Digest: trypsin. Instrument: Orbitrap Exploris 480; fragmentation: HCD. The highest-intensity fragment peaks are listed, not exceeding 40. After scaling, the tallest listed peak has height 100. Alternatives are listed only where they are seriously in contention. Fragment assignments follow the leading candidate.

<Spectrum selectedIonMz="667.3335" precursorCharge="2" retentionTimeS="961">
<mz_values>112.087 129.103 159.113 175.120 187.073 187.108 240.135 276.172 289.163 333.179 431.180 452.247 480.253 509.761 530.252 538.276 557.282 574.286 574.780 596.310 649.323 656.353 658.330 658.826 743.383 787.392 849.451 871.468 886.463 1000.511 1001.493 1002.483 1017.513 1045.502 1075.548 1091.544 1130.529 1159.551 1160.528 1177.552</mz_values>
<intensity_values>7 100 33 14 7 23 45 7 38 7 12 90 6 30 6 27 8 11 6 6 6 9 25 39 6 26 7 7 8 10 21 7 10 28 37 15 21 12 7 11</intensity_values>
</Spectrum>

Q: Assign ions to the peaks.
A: 175.120 y1, 289.163 y2, 452.247 y7²⁺, 509.761 y8²⁺, 574.286 y9²⁺, 187.108 b2, 431.180 b4, 530.252 b5, 1045.502 b9, 1159.551 b10, 557.282 y4-NH3, 656.353 y5-NH3, 787.392 y6-NH3, 886.463 y7-NH3, 1000.511 y8-H2O, 1001.493 y8-NH3, 1130.529 y9-NH3, 159.113 a2, 1017.513 a9, 658.330 precursor-H2O²⁺, 658.826 precursor-NH3²⁺, 112.087 immonium R-NH3

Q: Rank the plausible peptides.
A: SVEDVMVRENR, probability 99%

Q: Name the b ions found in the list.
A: b2, b4, b5, b9 and b10.